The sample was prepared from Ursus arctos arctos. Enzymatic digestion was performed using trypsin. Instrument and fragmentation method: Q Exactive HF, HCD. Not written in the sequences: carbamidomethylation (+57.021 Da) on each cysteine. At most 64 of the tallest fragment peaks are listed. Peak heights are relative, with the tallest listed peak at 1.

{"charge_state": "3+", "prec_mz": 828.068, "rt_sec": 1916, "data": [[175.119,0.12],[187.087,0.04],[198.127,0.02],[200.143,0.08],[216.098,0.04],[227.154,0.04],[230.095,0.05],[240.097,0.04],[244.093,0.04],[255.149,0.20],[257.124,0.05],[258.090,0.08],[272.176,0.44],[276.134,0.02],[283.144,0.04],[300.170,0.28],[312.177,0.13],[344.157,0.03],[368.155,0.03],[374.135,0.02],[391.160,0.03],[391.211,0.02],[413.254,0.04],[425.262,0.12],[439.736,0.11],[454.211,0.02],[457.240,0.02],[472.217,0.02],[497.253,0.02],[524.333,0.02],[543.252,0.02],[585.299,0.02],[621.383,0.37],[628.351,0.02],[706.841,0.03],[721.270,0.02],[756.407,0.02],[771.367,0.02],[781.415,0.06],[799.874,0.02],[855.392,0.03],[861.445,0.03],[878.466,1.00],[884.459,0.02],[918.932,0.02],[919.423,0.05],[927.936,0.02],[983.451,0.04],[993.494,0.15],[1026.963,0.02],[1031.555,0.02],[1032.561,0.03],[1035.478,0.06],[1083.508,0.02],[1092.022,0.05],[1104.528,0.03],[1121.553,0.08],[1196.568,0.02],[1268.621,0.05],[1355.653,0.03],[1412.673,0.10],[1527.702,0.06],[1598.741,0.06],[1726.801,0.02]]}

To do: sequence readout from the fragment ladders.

For precursor m/z 828.068 and charge 3+: neutral mass 2481.182 Da.

For the y series, read from the C-terminus and start from water plus a proton (19.018):
y1 175.119: +156.101 = R
y2 312.177: +137.058 = H
y3 425.262: +113.085 = L/I
y4 524.333: +99.071 = V
y5 621.383: +97.050 = P
y6 781.415: +160.032 = C(+57.02)
y7 878.466: +97.051 = P
y8 993.494: +115.028 = D
y9 1121.553: +128.059 = Q
y10 1268.621: +147.068 = F
y11 1355.653: +87.032 = S
y12 1412.673: +57.020 = G
y13 1527.702: +115.029 = D
y14 1598.741: +71.039 = A
y15 1726.801: +128.060 = Q
How far from the last y ion to MH+? 755.39 = an unassigned stretch

b ions: N-terminus first, starting mass one proton (1.007):
b2 300.170: +299.163 = possibly L/I + W (order not shown)
b3 413.254: +113.084 = L/I
b5 628.351: +215.097 = possibly N + T, or Q + S (order not shown)
b6 756.407: +128.056 = Q
b7 884.459: +128.052 = Q

Putting the steps together: {299.163}L{215.097}QQADGSFQDPCPVLHR. This is not a full sequence. I and L are not distinguished.

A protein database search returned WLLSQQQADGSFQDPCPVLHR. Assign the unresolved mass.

The gap of 299.163 is WL, calculated 299.163.
The gap of 215.097 is SQ, calculated 215.091.
Calculated mass 2481.186 Da; observed 2481.182 Da.

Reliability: confident, 99%
Fragment ions:
* 175.119 = y1
* 216.098 = internal SQ
* 230.095 = internal PC-CO
* 244.093 = internal QD
* 257.124 = internal QQ
* 258.090 = internal PC
* 272.176 = a2
* 276.134 = internal FQ
* 300.170 = b2
* 312.177 = y2
* 344.157 = internal SQQ
* 391.160 = internal FQD
* 391.211 = y6++
* 413.254 = b3
* 425.262 = y3
* 439.736 = y7++
* 454.211 = internal PCPV
* 457.240 = internal LSQQ
* 472.217 = internal SQQQ
* 497.253 = y8++
* 524.333 = y4
* 621.383 = y5
* 628.351 = b5
* 706.841 = y12++
* 756.407 = b6
* 781.415 = y6
* 799.874 = y14++
* 855.392 = y15-NH3++
* 861.445 = y7-NH3
* 878.466 = y7
* 884.459 = b7
* 918.932 = y16-H2O++
* 919.423 = y16-NH3++
* 927.936 = y16++
* 983.451 = y17-NH3++
* 993.494 = y8
* 1026.963 = y18-NH3++
* 1035.478 = y18++
* 1083.508 = y19-NH3++
* 1092.022 = y19++
* 1104.528 = y9-NH3
* 1121.553 = y9
* 1196.568 = b11-H2O
* 1268.621 = y10
* 1355.653 = y11
* 1412.673 = y12
* 1527.702 = y13
* 1598.741 = y14
* 1726.801 = y15